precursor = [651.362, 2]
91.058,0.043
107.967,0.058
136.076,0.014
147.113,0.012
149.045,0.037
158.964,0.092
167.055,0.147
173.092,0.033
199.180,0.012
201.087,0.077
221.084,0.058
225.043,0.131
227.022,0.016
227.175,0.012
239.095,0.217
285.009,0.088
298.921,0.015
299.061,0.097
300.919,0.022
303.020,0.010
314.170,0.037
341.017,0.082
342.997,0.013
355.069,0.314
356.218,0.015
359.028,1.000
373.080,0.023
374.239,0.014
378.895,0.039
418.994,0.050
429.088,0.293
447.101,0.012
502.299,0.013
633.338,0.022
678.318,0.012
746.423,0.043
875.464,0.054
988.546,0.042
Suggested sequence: AEILELMQNLK [90%]
Molecular formula: C57H100N14O18S; Calculated monoisotopic mass: 1300.7061 Da; Share of listed intensity explained: 11%; Taxon: Candidatus Nitrosocaldus; Measured neutral mass: 1300.709 Da; Residues the ladder does not order: A1-E2, N9-L10
Marked peaks: y1 = 147.113; y3 = 374.239; y4 = 502.299; y5 = 633.338; y6 = 746.423; y7 = 875.464; y8 = 988.546; b2 = 201.087; b3 = 314.170; a2 = 173.092

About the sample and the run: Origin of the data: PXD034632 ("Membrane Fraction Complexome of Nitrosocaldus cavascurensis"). Species: Candidatus Nitrosocaldus cavascurensis. Conditions of this sample: material: cell membrane fraction; medium: freshwater medium with 1 mM ammonium chloride and 1 mM pyruvate; setting: bioreactor batch culture at 68 °C, pH 7.0; extract: n-dodecyl-beta-D-maltoside solubilized membrane proteins, blue-native PAGE gel bands. Proteolysis: trypsin. Analysis was carried out on Q Exactive HF. These are deconvoluted peaks, so an ion of higher charge, the precursor included, can appear at its 1+ m/z.